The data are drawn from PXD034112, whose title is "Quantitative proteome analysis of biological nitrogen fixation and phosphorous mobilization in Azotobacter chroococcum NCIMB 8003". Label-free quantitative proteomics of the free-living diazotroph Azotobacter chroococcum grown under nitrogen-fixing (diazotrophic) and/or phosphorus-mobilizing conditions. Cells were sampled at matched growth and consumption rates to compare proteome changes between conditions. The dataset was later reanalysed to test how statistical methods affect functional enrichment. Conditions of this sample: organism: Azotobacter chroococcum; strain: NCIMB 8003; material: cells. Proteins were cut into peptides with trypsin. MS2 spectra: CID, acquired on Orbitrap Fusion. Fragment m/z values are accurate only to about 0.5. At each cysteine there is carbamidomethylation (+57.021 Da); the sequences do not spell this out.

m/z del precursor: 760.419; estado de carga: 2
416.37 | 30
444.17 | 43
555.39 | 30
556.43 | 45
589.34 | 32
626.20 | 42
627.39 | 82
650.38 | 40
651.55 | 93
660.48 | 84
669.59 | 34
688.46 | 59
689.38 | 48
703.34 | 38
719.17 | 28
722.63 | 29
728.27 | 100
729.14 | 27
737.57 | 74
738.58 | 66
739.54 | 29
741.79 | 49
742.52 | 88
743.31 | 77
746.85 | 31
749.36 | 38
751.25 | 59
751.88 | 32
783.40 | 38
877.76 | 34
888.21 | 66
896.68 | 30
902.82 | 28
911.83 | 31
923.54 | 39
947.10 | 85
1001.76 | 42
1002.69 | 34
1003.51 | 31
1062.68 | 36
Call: SLQEGQQVSFVAVK (0.90)
Modified residues: none; Elemental formula: C67H110N18O22; Explained intensity: 15%; Observed mass: 1518.823 Da
Peak annotations:
416.37 | 30 = y4
444.17 | 43 = ?
555.39 | 30 = ?
556.43 | 45 = ?
589.34 | 32 = ?
626.20 | 42 = ?
627.39 | 82 = ?
650.38 | 40 = y6
651.55 | 93 = ?
660.48 | 84 = y12++
669.59 | 34 = ?
688.46 | 59 = ?
689.38 | 48 = ?
703.34 | 38 = ?
719.17 | 28 = ?
722.63 | 29 = ?
728.27 | 100 = ?
729.14 | 27 = ?
737.57 | 74 = ?
738.58 | 66 = ?
739.54 | 29 = ?
741.79 | 49 = ?
742.52 | 88 = ?
743.31 | 77 = ?
746.85 | 31 = ?
749.36 | 38 = y7
751.25 | 59 = precursor-H2O++
751.88 | 32 = ?
783.40 | 38 = ?
877.76 | 34 = ?
888.21 | 66 = ?
896.68 | 30 = ?
902.82 | 28 = ?
911.83 | 31 = ?
923.54 | 39 = ?
947.10 | 85 = ?
1001.76 | 42 = ?
1002.69 | 34 = ?
1003.51 | 31 = ?
1062.68 | 36 = y10